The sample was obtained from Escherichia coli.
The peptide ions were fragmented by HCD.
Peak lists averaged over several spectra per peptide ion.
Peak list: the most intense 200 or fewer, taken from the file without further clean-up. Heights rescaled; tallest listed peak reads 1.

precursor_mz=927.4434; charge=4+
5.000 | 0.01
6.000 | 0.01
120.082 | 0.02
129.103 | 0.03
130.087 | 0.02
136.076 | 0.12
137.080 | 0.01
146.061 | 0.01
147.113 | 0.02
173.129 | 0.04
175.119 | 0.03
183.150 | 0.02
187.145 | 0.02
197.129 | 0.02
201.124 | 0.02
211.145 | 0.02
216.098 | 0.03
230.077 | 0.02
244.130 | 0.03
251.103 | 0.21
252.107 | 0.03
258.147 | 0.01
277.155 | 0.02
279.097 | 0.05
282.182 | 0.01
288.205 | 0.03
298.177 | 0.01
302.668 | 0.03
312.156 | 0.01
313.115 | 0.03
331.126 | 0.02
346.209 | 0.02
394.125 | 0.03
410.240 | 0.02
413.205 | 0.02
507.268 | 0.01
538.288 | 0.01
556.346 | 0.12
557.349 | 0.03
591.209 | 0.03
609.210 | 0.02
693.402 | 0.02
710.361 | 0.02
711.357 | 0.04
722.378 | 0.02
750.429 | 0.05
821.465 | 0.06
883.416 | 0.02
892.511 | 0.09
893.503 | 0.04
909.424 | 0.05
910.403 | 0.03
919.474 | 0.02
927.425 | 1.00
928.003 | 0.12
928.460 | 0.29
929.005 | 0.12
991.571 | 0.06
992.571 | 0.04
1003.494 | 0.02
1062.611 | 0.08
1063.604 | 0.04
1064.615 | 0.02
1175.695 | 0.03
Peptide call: N[Deamidated]YDNTLTVYTTRPDTFM[Oxidation]GC[Carbamidomethyl]TYLAVAAGHPLAQK (confidence 90%)
Calculated mass: 3705.7443 Da
Residues whose order the peaks leave open: N1-Y2, N4-T5, L6-Y21, P29-L30, A31-Q32
Marked peaks: 120.082: Imm-F, 129.103: y1-H2O, 130.087: y1-NH3, 136.076: Imm-Y, 137.080: Imm-Y iso1, 147.113: y1, 173.129: int. TV-CO, 183.150: int. PL-CO, 201.124: int. TV, 211.145: int. PL, 216.098: int. NT, 230.077: int. DN, 251.103: a2, 252.107: a2 iso1, 258.147: y2-NH3, 277.155: int. YL, 279.097: b2, 282.182: int. PLA, 298.177: y9³⁺, 313.115: int. DNT-H2O, 331.126: int. DNT, 346.209: y3, 394.125: b3, 410.240: int. PLAQ, 556.346: y5, 557.349: y5 iso1, 591.209: b5-H2O, 609.210: b5, 693.402: y6, 750.429: y7, 821.465: y8, 892.511: y9, 893.503: y9 iso1, 991.571: y10, 992.571: y10 iso1, 1062.611: y11, 1063.604: y11 iso1, 1064.615: y11 iso2, 1175.695: y12